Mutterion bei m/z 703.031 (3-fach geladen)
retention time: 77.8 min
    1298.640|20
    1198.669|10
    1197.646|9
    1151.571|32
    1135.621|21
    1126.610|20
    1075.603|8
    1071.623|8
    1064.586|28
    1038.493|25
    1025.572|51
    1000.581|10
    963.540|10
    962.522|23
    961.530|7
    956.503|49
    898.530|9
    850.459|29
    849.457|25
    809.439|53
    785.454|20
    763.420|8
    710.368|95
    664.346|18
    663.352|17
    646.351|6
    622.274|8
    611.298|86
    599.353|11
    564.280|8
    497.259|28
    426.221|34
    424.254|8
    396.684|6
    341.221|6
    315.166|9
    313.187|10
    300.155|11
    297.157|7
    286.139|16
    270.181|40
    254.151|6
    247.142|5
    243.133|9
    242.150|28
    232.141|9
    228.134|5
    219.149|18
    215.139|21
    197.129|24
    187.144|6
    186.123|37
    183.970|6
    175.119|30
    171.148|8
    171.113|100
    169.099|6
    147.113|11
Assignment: GKEYFDGLAGLFVVNAGHGR (99%)
Molecular formula: C96H143N27O27 | Matched intensity: 59% | Order not shown by the fragments: G1-K2, Y4-L8, G17-H18
Peak identities: 169.099 [b2-NH3], 171.113 [int(GL)], 175.119 [y1], 186.123 [b2], 219.149 [int(FV-CO)], 232.141 [y2], 242.150 [int(GLA)], 247.142 [int(FV)], 286.139 [int(DGL)], 297.157 [b3-H2O], 313.187 [int(VVN)], 315.166 [b3], 426.221 [y4], 497.259 [y5], 611.298 [y6], 710.368 [y7], 809.439 [y8], 956.503 [y9], 1038.493 [b10], 1126.610 [y11], 1151.571 [b11], 1197.646 [y12], 1298.640 [b12]

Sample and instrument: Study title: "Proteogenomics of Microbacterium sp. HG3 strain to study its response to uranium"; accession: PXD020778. The sample was obtained from Microbacterium sp. The sample: strain: HG3. Proteolysis: trypsin. The instrument in this experiment was Q Exactive HF.